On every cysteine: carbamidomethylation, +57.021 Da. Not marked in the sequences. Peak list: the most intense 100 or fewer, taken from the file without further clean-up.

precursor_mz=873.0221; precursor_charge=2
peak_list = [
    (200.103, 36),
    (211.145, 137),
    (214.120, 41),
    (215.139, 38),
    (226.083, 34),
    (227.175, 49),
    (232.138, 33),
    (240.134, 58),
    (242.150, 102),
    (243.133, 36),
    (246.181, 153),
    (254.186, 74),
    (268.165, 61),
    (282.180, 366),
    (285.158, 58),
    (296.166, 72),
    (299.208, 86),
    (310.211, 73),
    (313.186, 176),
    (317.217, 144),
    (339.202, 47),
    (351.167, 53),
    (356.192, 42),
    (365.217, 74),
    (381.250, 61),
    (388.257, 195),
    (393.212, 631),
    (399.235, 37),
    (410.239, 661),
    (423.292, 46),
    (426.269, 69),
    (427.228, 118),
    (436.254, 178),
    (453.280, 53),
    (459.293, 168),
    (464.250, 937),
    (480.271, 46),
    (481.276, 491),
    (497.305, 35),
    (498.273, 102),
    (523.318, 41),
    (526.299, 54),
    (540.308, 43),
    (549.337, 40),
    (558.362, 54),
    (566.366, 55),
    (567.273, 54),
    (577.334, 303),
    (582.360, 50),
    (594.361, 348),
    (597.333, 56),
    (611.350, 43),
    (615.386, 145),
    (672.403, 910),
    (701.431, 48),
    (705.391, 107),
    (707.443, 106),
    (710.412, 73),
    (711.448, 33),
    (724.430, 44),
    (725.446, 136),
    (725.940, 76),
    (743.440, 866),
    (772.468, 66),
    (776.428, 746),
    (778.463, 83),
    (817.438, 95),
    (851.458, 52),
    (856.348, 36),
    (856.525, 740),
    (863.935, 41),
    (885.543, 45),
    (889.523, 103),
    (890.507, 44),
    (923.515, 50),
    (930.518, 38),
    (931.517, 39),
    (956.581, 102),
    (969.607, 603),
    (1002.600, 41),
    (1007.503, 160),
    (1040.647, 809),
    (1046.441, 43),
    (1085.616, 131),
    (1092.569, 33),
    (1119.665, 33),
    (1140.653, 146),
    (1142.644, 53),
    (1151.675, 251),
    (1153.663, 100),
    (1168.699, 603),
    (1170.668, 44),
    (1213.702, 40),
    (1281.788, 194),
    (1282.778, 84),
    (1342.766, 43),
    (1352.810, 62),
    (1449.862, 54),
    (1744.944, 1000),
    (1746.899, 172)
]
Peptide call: [Gln->pyro-Glu]-QAIPALQALLAGGVAAAVK (0.99)
PTMs: cyclisation to pyroglutamate on the N-terminus
Molecular formula: C80H137N21O22
Intensity explained: 73%
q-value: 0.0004
Observed mass: 1744.030 Da
Order not shown by the fragments: Q1-I3, V18-K19
Fragment matches: QA internal = 200.103, IP internal = 211.145, GGV internal = 214.120, LL internal = 227.175, LQ internal = 242.150, y2 = 246.181, a3 = 268.165, AIP internal = 282.180, AGGV internal = 285.158, b3 = 296.166, y3-18 = 299.208, ALQ internal = 313.186, y3 = 317.217, a4 = 365.217, y4 = 388.257, b4 = 393.212, PALQ internal = 410.239, LQAL internal = 426.269, a5 = 436.254, y5 = 459.293, b5 = 464.250, PALQA internal = 481.276, a6 = 549.337, y6 = 558.362, b6 = 577.334, PALQAL internal = 594.361, y7 = 615.386, y8 = 672.403, b7 = 705.391, y16(2+) = 725.446, y9 = 743.440, b8 = 776.428, y10 = 856.525, b9 = 889.523, y11 = 969.607, b10 = 1002.600, y12 = 1040.647, y13-17 = 1151.675, y13 = 1168.699, y14 = 1281.788, y15 = 1352.810, y16 = 1449.862

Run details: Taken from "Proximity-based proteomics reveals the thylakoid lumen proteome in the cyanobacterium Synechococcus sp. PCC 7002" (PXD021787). The study's record names Synechococcus sp. and Picosynechococcus sp. PCC 7002. Recorded for this sample: strain: PCC 7002; material: cells; medium: A+ medium, 37 °C, continuous light; treatment: biotin-phenol 2.5 mM 30 min then H2O2 10 mM 1 min (APEX2 labelling); extract: streptavidin enrichment of biotinylated proteins, on-bead trypsin digest. Enzymatic digestion was performed using trypsin. Spectra were acquired on Q Exactive HF-X. Where isotope peaks gave a fragment's charge, it was converted to its singly charged m/z.